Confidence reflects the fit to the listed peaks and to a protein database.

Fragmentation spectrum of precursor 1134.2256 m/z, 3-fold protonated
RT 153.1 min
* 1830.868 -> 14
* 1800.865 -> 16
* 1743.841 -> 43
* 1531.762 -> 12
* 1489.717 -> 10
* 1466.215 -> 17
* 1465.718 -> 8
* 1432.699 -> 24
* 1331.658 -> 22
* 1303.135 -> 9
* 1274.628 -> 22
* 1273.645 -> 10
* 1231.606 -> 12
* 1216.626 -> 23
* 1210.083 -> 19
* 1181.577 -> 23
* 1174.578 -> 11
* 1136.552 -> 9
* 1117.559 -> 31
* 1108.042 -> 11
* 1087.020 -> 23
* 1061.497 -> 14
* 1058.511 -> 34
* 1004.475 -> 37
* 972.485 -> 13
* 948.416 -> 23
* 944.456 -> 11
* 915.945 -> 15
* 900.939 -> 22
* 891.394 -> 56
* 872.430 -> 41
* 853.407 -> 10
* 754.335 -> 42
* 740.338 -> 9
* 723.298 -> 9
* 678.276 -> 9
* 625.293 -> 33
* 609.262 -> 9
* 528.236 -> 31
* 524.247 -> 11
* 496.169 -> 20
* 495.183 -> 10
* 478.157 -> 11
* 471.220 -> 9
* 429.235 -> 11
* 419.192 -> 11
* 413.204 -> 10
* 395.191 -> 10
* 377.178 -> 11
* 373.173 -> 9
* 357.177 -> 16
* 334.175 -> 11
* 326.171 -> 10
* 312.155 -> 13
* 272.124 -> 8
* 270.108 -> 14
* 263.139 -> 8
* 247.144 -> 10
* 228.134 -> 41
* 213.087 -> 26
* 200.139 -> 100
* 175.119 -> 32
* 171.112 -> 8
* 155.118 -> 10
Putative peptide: [Carbamidomethyl]-AVENGPDLSVFVGDLSPDVTDVLLHETFSDR
Estimated confidence: moderate
Other candidates: AVE[Carbamidomethyl]NGPDLSVFVGDLSPDVTDVLLHETFSDR, very weak
Labelled peaks under the best match: 200.139 -> a2; 891.394 -> y7; 1743.841 -> y15; 754.335 -> y6; 228.134 -> b2; 872.430 -> y15++; 1004.475 -> y8; 1058.511 -> y19++; 625.293 -> b6; 175.119 -> y1; 528.236 -> b5; 1117.559 -> y9; 213.087 -> internal-PD; 1432.699 -> y12; 1216.626 -> y10; 1181.577 -> y21++; 1331.658 -> y11; 1274.628 -> y23++; 1466.215 -> y27++ isotope; 357.177 -> b3; 915.945 -> y16++; 1830.868 -> y16; 270.108 -> internal-GPD; 972.485 -> y17++; 312.155 -> internal-PDV; 1531.762 -> y13; 419.192 -> internal-FVGD; 334.175 -> internal-SVF; 1108.042 -> y20++; 524.247 -> y4; 377.178 -> y3; 429.235 -> internal-TDVL; 247.144 -> internal-VF; 326.171 -> internal-PDL; 413.204 -> internal-PDLS; 853.407 -> b8; 723.298 -> b7-NH3; 373.173 -> internal-GDLS; 471.220 -> b4; 1465.718 -> y27++; 272.124 -> internal-VGD

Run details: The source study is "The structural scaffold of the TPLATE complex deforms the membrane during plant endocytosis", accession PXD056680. The sample was taken from Arabidopsis thaliana. Protein digestion was performed with trypsin.